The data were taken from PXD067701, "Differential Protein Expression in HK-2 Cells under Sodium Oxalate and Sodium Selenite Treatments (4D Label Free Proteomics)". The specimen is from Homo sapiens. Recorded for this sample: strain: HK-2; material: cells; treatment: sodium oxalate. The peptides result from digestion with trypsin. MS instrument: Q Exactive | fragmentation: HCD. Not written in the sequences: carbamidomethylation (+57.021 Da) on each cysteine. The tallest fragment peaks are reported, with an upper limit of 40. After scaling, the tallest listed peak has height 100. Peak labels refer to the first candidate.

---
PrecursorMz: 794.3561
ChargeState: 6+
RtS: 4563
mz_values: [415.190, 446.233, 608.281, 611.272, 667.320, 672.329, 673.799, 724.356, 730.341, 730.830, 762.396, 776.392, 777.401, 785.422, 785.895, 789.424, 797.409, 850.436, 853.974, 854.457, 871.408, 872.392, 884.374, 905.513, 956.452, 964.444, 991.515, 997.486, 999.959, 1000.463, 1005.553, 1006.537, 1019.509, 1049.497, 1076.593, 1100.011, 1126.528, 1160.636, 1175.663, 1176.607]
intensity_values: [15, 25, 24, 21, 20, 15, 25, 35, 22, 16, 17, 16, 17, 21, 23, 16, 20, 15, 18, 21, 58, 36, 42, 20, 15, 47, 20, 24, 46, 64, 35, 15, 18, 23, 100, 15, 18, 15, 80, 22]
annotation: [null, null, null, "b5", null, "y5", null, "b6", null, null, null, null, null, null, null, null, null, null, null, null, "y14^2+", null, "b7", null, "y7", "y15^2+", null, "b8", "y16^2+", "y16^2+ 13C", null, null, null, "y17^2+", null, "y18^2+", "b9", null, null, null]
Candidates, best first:
  NHIMDLCIECQANQASATSEECTVAWGVCNHAFHFHCISR (high)
Modified residues: only the fixed ones
Molecular formula: C198H298N62O64S6
Theoretical neutral mass: 4760.0294 Da
Precursor mass error: +13.3 ppm
Matched intensity: 38%
Bond coverage: 12 of 39
From protein: E3 ubiquitin-protein ligase RBX1 (RBX1, P62877)
Position in protein: 47-86
Species: Homo sapiens
Neutral mass: 4760.093 Da